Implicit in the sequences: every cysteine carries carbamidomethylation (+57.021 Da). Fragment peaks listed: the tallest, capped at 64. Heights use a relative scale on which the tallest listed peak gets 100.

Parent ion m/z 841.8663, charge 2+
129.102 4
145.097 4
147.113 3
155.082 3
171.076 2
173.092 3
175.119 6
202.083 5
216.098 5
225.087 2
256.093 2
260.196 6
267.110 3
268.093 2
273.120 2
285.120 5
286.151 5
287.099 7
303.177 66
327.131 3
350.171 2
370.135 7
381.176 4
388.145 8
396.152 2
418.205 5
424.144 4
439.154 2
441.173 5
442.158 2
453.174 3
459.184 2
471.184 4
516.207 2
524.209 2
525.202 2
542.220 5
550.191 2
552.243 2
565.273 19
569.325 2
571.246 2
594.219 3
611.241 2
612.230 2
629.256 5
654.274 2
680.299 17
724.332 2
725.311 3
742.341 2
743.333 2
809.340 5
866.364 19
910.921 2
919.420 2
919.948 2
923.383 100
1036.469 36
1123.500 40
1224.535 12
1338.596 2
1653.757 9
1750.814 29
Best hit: ATN(deam)GNTSLGGEDFDQR (confidence 0.98)
Mods: deamidation on N3
Calculated monoisotopic mass: 1681.7180 Da
Precursor error: +0.0 ppm
Share of listed intensity explained: 72%
Bonds covered: 13 of 15
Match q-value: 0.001
Organism: Plasmodium falciparum
Labelled peaks:
129.102 4 ?
145.097 4 a2
147.113 3 ?
155.082 3 b2-18
171.076 2 ?
173.092 3 b2
175.119 6 y1
202.083 5 ?
216.098 5 int(NT)
225.087 2 ?
256.093 2 ?
260.196 6 ?
267.110 3 ?
268.093 2 ?
273.120 2 int(GNT)
285.120 5 ?
286.151 5 y2-17
287.099 7 int(N(deam)GN)
303.177 66 y2
327.131 3 b4-18
350.171 2 ?
370.135 7 ?
381.176 4 ?
388.145 8 int(TN(deam)GN)
396.152 2 ?
418.205 5 y3
424.144 4 ?
439.154 2 ?
441.173 5 b5-18
442.158 2 b5-17
453.174 3 ?
459.184 2 b5
471.184 4 ?
516.207 2 ?
524.209 2 ?
525.202 2 ?
542.220 5 b6-18
550.191 2 ?
552.243 2 ?
565.273 19 y4
569.325 2 ?
571.246 2 ?
594.219 3 ?
611.241 2 ?
612.230 2 ?
629.256 5 b7-18
654.274 2 ?
680.299 17 y5
724.332 2 ?
725.311 3 ?
742.341 2 b8-18
743.333 2 ?
809.340 5 y6
866.364 19 y7
910.921 2 ?
919.420 2 ?
919.948 2 ?
923.383 100 y8
1036.469 36 y9
1123.500 40 y10
1224.535 12 ?
1338.596 2 y12
1653.757 9 ?
1750.814 29 ?

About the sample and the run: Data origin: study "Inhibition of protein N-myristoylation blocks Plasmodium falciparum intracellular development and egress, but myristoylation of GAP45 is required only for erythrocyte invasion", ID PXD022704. The biological material was derived from Plasmodium falciparum 3D7. Sample conditions: strain: 3D7; material: schizont-stage parasites (saponin-lysed infected erythrocytes); treatment: vehicle (DMSO); time: 11 hours labelling, 34 to 45 hours post-invasion; medium: RPMI 1640 with Albumax II; extract: YnMyr-labelled proteins, neutravidin enriched. The proteins underwent trypsin digestion. Mass spectrometer used: Q Exactive.